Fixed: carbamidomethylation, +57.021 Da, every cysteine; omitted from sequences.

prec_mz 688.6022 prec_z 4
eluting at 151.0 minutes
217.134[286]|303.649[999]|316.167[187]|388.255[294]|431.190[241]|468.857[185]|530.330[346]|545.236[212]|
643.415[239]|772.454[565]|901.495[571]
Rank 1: LDGAVLASDAFFPFADNVEEIAAAGIK 0.60
Ions assigned: y9 (901.50), y8 (772.45), y6 (530.33), y4 (388.26), internal PFAD (431.19), y7 (643.42), internal PFADN (545.24), internal PFA (316.17)

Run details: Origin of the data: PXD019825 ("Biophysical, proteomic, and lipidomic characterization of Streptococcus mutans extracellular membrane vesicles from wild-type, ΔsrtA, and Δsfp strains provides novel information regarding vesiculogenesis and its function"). The sample was taken from Streptococcus mutans serotype C. Experimental condition: material: cytoplasmic membrane; medium: Terleckyj defined medium; genotype: srtA deletion. Peptides were generated by digestion with trypsin. Instrument used: Q Exactive HF.